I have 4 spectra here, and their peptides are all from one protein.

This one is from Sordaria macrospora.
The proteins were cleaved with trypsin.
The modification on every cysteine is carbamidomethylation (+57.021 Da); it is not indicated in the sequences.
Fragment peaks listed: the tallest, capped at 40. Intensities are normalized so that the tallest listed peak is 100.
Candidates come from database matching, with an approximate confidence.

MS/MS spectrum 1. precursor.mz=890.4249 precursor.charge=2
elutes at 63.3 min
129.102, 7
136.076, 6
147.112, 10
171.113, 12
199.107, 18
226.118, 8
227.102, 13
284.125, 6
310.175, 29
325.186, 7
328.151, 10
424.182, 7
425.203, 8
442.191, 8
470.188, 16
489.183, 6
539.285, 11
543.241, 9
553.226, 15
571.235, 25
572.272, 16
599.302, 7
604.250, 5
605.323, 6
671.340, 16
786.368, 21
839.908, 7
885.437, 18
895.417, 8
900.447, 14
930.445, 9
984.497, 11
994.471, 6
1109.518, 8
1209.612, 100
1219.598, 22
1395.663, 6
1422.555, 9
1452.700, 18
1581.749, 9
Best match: TPEGGEPQVVDVFDYK
Conf.: 99%
Matched peaks:
147.112  y1
310.175  y2
425.203  y3
572.272  y4
671.340  y5
786.368  y6
885.437  y7
984.497  y8
1209.612  y10
1395.663  y12
1452.700  y13
1581.749  y14
839.908  y15(2+)
199.107  b2
328.151  b3
442.191  b5
571.235  b6
895.417  b9
994.471  b10
1109.518  b11
129.102  y1-H2O
424.182  b5-H2O
553.226  b6-H2O
171.113  a2
543.241  a6
226.118  internal PQ
227.102  internal PE
284.125  internal PEG
325.186  internal PQV
470.188  internal PEGGE
539.285  internal PQVVD
136.076  immonium Y

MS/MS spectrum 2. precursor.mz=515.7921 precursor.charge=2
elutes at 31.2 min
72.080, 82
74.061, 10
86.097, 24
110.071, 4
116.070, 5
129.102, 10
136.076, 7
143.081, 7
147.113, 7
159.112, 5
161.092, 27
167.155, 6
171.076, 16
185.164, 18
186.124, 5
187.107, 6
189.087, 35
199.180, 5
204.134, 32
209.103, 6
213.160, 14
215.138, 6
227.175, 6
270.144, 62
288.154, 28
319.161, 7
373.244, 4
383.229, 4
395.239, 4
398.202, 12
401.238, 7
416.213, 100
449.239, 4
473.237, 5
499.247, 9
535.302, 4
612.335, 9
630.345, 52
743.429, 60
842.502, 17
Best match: TSVLITPDGK
Conf.: 99%
Matched peaks:
147.113  y1
204.134  y2
319.161  y3
416.213  y4
630.345  y6
743.429  y7
842.502  y8
189.087  b2
288.154  b3
401.238  b4
129.102  y1-H2O
186.124  y2-H2O
187.107  y2-NH3
398.202  y4-H2O
499.247  y5-H2O
612.335  y6-H2O
171.076  b2-H2O
270.144  b3-H2O
383.229  b4-H2O
74.061  a1
161.092  a2
373.244  a4
185.164  internal VL-CO
199.180  internal LI-CO
213.160  internal VL
215.138  internal IT
227.175  internal LI
72.080  immonium V
86.097  immonium L/I

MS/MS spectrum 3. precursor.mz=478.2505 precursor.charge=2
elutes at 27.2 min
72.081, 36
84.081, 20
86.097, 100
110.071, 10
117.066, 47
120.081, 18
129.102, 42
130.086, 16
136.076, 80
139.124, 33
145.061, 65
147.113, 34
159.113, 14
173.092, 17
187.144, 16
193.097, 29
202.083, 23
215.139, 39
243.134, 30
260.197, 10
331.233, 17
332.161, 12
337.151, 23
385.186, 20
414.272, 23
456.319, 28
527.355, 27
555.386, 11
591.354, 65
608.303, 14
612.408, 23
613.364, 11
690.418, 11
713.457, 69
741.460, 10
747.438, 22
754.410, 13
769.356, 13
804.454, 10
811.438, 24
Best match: SGGYIM(ox)ALK
Conf.: 99%
Matched peaks:
147.113  y1
260.197  y2
331.233  y3
591.354  y5
754.410  y6
811.438  y7
145.061  b2
202.083  b3
129.102  y1-H2O
130.086  y1-NH3
414.272  y4-CH4SO
527.355  y5-CH4SO
690.418  y6-CH4SO
747.438  y7-CH4SO
117.066  a2
332.161  internal IM(ox)A
84.081  immonium K-NH3
86.097  immonium L/I
136.076  immonium Y

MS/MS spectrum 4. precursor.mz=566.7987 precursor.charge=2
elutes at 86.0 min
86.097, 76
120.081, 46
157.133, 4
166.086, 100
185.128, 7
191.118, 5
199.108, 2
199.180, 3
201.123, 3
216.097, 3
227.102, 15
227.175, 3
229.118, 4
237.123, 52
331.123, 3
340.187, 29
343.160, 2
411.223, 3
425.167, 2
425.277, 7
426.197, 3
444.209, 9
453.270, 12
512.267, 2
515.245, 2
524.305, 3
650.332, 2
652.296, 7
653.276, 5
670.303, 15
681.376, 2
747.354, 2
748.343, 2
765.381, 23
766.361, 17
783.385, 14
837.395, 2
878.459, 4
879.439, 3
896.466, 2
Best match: LDNTPELIAF
Conf.: 99%
Matched peaks:
166.086  y1
237.123  y2
229.118  b2
343.160  b3
444.209  b4
670.303  b6
783.385  b7
896.466  b8
426.197  b4-H2O
652.296  b6-H2O
653.276  b6-NH3
765.381  b7-H2O
766.361  b7-NH3
878.459  b8-H2O
879.439  b8-NH3
201.123  a2
157.133  internal IA-CO
185.128  internal IA
199.108  internal TP
199.180  internal LI-CO
216.097  internal NT
227.102  internal PE
227.175  internal LI
331.123  internal DNT
340.187  internal PEL
453.270  internal PELI
524.305  internal PELIA
86.097  immonium L/I
120.081  immonium F

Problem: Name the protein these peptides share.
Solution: Isocitrate dehydrogenase [NADP] (SMACR_06282, A0A8S8ZWI8).

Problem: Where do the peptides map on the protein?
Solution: TPEGGEPQVVDVFDYK (209-224), SGGYIMALK (313-321), TSVLITPDGK (343-352), LDNTPELIAF (397-406).

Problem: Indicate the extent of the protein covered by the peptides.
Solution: 45 of its 462 residues (10%).